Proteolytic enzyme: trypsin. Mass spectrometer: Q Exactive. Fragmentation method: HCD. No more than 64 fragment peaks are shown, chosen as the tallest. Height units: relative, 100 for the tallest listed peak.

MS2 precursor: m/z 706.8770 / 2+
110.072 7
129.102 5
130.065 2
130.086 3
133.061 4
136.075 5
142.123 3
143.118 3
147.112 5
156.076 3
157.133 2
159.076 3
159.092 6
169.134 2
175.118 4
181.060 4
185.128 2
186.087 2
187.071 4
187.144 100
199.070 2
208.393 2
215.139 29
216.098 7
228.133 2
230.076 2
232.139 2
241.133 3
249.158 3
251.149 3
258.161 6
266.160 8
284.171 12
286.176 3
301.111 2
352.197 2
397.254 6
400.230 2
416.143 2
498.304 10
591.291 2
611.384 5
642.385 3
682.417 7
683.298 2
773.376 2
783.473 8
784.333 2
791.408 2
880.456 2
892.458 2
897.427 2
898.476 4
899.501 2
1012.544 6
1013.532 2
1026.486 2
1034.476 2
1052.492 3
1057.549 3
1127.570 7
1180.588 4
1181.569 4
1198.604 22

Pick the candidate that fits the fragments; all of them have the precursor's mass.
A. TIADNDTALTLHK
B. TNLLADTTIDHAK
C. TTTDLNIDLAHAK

Answer: A

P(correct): 99%
Annotated peaks:
187.14	a2
215.14	b2
1198.60	y11
284.17	y2
498.30	y4
783.47	y7
266.16	y2-H2O
1127.57	y10
682.42	y6
110.07	immonium H
397.25	y3
1012.54	y9
147.11	y1
611.38	y5
129.10	y1-H2O
187.07	int. AD
1180.59	y11-H2O
1181.57	y11-NH3
159.08	int. AD-CO
251.15	int. LH
286.18	b3
130.09	y1-NH3
784.33	b8-H2O
230.08	int. DN
591.29	y11-NH3++
897.43	b9-H2O
352.20	int. TLH
416.14	int. ADND
157.13	int. IA-CO
185.13	int. IA
301.11	int. ADN